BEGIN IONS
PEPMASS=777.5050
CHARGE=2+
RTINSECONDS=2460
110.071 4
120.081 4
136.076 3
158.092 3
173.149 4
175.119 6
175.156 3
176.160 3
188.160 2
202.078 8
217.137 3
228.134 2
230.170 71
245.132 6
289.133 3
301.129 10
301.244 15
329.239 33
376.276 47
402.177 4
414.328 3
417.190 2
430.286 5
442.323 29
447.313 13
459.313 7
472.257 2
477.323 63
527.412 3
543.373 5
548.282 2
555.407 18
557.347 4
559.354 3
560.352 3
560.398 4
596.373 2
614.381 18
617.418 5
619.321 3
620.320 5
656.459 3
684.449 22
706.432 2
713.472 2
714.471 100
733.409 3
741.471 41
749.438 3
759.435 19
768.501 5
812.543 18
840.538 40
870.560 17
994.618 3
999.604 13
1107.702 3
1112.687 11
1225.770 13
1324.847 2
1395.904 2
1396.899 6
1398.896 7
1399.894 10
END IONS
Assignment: [TMT6plex]-VLLEGVPGLAK[TMT6plex], probability 99%
Elemental formula: C67[13C]8H130N14[15N]2O18 | Theoretical neutral mass: 1552.9958 Da | Matched intensity: 69% | Cleavages seen: 10 of 10 | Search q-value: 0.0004 | Termini: one end was not made by the enzyme
Peak annotations:
230.17,cleaved tag
301.24,a(1)
329.24,b(1)
376.28,y(1)
414.33,a(2)
430.29,y(2)-NH3
442.32,b(2)
447.31,y(2)
527.41,a(3)
543.37,y(3)-NH3
555.41,b(3)
560.40,y(3)
617.42,y(4)
684.45,b(4)
713.47,a(5)
714.47,y(5)
741.47,b(5)
768.50,p-H2O 2+
812.54,a(6)
840.54,b(6)
870.56,y(7)
994.62,b(8)
999.60,y(8)
1107.70,b(9)
1112.69,y(9)
1225.77,y(10)

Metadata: Source species: Chryseobacterium sp. P567. The protease used was trypsin. Instrument and fragmentation method: Orbitrap Exploris 480, HCD.